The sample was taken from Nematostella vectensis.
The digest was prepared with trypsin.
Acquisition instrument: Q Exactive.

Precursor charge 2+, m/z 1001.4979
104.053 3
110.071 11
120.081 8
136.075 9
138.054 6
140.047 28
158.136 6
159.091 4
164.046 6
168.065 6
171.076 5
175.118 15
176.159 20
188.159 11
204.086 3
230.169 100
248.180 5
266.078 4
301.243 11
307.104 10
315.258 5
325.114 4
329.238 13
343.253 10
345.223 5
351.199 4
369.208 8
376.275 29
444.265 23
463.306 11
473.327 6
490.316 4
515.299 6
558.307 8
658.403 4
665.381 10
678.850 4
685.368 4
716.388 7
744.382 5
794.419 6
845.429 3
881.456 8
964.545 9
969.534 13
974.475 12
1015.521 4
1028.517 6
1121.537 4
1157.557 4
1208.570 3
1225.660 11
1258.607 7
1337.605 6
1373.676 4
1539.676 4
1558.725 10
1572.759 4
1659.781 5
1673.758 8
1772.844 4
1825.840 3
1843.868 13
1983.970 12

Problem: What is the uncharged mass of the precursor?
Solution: 2000.981 Da; that is (m/z − 1.00728) times 2.

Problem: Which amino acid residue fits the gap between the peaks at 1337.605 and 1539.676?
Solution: Gap: 202.071 | Match: tryptophan (W) with oxidation | Residue mass: 202.074

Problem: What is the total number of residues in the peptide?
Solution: 13 amino acid residues.

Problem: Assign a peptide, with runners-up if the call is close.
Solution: [TMT6plex]-VDGGWTEFSEW[Oxidation]SK[TMT6plex] (prob. 90%)

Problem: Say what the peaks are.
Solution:
m/z 120.081: immonium F
m/z 159.091: immonium W
m/z 230.169: whole tag
m/z 301.243: a1+
m/z 329.238: b1+
m/z 376.275: y1+
m/z 444.265: b2+
m/z 463.306: y2+
m/z 558.307: b4+
m/z 665.381: y3+
m/z 716.388: a5+
m/z 744.382: b5+
m/z 794.419: y4+
m/z 845.429: b6+
m/z 881.456: y5+
m/z 974.475: b7+
m/z 1028.517: y6+
m/z 1121.537: b8+
m/z 1157.557: y7+
m/z 1208.570: b9+
m/z 1258.607: y8+
m/z 1337.605: b10+
m/z 1539.676: b11+
m/z 1558.725: y11+
m/z 1673.758: y12+

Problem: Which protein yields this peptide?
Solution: Uncharacterized protein (NEMVEDRAFT_v1g121670, A7SKJ0), residues 1 to 13.

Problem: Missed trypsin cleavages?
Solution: There are none.

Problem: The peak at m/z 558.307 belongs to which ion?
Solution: m/z 558.307 represents b4+, namely the first 4 residues (VDGG), charge 1+.